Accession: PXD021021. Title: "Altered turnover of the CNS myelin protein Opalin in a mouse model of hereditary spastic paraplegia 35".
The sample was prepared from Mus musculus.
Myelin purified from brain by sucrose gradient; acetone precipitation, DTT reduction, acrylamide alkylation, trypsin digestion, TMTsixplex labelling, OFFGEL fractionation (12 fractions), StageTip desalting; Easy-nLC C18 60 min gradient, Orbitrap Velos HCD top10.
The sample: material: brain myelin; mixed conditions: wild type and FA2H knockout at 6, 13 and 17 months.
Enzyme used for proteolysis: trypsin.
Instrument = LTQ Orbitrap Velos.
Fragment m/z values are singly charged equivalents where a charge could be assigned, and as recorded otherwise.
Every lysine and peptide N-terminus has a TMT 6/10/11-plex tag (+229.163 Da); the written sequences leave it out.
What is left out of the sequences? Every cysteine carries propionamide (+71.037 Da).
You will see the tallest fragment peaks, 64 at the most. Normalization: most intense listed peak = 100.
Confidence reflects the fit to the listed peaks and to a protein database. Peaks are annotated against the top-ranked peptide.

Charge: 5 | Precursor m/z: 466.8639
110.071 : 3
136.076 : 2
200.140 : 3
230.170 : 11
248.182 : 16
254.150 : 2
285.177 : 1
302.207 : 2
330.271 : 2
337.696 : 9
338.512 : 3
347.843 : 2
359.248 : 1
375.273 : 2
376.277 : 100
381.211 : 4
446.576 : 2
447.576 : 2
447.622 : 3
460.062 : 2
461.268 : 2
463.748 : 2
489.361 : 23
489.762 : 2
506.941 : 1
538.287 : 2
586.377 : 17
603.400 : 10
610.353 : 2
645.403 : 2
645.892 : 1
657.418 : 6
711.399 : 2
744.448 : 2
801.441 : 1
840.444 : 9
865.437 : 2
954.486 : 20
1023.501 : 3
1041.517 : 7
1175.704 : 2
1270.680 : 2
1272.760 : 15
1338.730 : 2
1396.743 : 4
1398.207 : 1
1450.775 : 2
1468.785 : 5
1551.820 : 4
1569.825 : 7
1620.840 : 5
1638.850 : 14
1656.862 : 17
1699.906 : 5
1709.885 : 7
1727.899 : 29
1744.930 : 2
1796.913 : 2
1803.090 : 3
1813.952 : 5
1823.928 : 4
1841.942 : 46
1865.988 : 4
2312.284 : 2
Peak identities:
mz,ion
376.28,y(1)
489.36,y(2)
603.40,y(3)
302.21,y(3)(2+)
1270.68,b(7)
1468.79,b(9)
1569.83,b(10)
1656.86,b(11)
1727.90,b(12)
1841.94,b(13)
359.25,y(1)-NH3
586.38,y(3)-NH3
657.42,y(4)-NH3
744.45,y(5)-NH3
1450.78,b(9)-H2O
1551.82,b(10)-H2O
1638.85,b(11)-H2O
1709.89,b(12)-H2O
1823.93,b(13)-H2O
1699.91,a(12)
1813.95,a(13)
110.07,imm(H)
230.17,whole tag
Likeliest peptide: HKDTENSPTTSANLK [99%]
Modifications: only the fixed ones; Calculated mass: 2329.2846 Da; Matched intensity: 67%; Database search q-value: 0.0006; Protein match: Breast carcinoma-amplified sequence 1 homolog (Bcas1, Q80YN3); Measured neutral mass: 2329.283 Da; Residues the ladder does not order: H1-S7, P8-T9